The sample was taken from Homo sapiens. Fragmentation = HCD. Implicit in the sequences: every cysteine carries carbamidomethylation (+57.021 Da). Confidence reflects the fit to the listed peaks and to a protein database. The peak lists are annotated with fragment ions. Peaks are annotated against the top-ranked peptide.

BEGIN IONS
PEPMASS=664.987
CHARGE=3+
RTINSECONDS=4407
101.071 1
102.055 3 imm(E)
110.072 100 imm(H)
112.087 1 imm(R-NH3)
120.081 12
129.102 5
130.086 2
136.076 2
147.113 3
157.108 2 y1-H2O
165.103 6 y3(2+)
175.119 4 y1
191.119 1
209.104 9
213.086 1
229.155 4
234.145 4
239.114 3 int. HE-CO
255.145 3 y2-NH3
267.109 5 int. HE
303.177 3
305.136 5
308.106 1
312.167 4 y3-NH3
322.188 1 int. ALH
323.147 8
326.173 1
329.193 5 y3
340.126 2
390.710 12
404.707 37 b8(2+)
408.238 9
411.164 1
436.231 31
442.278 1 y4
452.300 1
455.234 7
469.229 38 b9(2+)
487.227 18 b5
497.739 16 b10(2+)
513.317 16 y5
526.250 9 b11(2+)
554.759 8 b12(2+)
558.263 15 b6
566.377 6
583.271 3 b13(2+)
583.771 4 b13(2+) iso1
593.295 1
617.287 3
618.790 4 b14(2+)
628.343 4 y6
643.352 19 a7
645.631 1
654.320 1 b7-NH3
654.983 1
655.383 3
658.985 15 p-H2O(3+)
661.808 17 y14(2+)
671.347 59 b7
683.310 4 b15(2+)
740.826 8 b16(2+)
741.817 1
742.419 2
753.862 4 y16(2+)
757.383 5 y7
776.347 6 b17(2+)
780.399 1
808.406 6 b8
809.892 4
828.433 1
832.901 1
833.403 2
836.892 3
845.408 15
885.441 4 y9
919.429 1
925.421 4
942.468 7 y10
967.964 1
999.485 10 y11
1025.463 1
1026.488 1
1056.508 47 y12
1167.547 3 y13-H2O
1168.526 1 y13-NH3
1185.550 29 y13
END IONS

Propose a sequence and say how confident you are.
RSAGDALHEGGGGAEDALGPR (confident)

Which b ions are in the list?
b5, b6, b7, b8, b9, b10, b11, b12, b13, b14, b15, b16 and b17.